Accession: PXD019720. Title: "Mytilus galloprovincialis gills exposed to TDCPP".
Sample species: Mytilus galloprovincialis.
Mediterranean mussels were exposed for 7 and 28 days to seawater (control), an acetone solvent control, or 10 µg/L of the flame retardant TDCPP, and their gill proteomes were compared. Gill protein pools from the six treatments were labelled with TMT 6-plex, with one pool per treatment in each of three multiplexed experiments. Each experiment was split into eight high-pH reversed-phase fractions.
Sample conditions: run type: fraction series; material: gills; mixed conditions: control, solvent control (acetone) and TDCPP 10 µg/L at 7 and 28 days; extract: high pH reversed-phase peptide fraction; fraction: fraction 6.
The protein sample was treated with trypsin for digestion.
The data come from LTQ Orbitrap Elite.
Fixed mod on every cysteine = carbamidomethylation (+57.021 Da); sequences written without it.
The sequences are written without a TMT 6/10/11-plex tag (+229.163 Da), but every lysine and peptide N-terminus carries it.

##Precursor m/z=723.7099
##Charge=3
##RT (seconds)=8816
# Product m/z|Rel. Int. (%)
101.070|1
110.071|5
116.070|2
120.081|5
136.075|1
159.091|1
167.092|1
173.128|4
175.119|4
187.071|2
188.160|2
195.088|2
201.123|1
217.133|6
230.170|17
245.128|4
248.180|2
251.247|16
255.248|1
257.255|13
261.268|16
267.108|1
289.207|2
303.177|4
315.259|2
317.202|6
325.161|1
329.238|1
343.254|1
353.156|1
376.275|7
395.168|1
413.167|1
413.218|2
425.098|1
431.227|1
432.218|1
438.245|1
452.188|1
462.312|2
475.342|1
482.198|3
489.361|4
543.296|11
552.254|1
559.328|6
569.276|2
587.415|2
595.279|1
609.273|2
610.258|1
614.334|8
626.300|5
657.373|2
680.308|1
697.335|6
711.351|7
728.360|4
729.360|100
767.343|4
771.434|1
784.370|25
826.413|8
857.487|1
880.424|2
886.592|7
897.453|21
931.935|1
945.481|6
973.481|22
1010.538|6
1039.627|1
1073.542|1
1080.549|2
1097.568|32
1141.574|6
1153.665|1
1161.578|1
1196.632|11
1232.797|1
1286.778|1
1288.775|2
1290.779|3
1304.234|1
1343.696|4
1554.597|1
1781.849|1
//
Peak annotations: {"y(1) +R": 175.119, "y(2) +Q": 303.177, "y(3) +E": 432.218, "y(4) +H": 569.276, "y(5) +G": 626.300, "y(6) +A": 697.335, "y(7) +S": 784.370, "y(8) +L": 897.453, "y(9) +L": 1010.538, "y(10) +S": 1097.568, "y(11) +V": 1196.632, "y(12) +F": 1343.696, "b(1) +S": 317.202, "b(3) +PE": 543.296, "b(4) +A": 614.334, "b(5) +D": 729.360, "b(6) +P": 826.413, "b(7) +F": 973.481, "y(4)-NH3": 552.254, "y(5)-NH3": 609.273, "y(6)-NH3": 680.308, "y(7)-NH3": 767.343, "y(8)-NH3": 880.424, "y(10)-NH3": 1080.549, "b(5)-H2O": 711.351, "b(9)-H2O": 1141.574, "a(1)": 289.207, "a(7)": 945.481, "int. GH-CO": 167.092, "int. SL-CO": 173.128, "int. AD": 187.071, "int. GH": 195.088, "int. SL": 201.123, "int. PF-CO": 217.133, "int. PF": 245.128, "int. HE": 267.108, "int. SAGH": 353.156, "int. HEQ": 395.168, "int. PEAD": 413.167, "int. PFVS": 431.227, "int. GHEQ": 452.188, "imm(Q)": 101.070, "imm(H)": 110.071, "imm(F)": 120.081, "intact tag": 230.170}
Peptide call: SPEADPFVSLLSAGHEQR
Est. probability: 0.99
Other candidates: nothing close
PTMs: only the fixed ones
Elemental formula: C92[13C]4H150N25[15N]O31
Theoretical neutral mass: 2168.1065 Da
Explained intensity: 75%
Bond coverage: 16 of 17
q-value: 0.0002
Residues whose order the peaks leave open: P2-E3